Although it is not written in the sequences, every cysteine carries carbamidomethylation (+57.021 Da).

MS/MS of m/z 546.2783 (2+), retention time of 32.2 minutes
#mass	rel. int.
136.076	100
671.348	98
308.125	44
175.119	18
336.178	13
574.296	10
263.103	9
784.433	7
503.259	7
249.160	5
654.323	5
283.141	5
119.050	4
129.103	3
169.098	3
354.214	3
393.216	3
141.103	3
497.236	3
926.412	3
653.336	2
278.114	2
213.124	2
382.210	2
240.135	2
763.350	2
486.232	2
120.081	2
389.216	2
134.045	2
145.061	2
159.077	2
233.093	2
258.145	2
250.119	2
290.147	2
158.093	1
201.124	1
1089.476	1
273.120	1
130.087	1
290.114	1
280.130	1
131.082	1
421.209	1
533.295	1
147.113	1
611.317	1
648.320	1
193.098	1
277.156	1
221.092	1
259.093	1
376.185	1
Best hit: SGYLPANVDR
Reliability: confident
Lower-ranked matches: none
Molecular formula: C47H74N14O16 | Monoisotopic mass: 1090.5407 Da | Precursor mass error: +1.2 ppm | Share of listed intensity explained: 87% | From protein: TBC1 domain family member 22A (TBC1D22A, Q8WUA7) | Protein positions: 236-245 | Protein's organism: Homo sapiens | Precursor neutral mass: 1090.542 Da | Order taken from the database: S1-G2
Marked peaks:
imm Y 136.076
y6 671.348
b3 308.125
y1 175.119
y6^2+ 336.178
y5 574.296
y7 784.433
y4 503.259
internal YL-28 249.160
y6-17 654.323
internal PAN 283.141
internal PA 169.098
a4 393.216
internal PA-28 141.103
internal PANVD 497.236
y6-18 653.336
internal PANV 382.210
y4-17 486.232
y3 389.216
b2 145.061
y2 290.147
y1-17 158.093
y2-17 273.120
b3-18 290.114
a3 280.130
b4 421.209
internal GY-28 193.098
internal YL 277.156
internal GY 221.092

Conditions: The sample was prepared from Homo sapiens. Precursor fragmentation: HCD.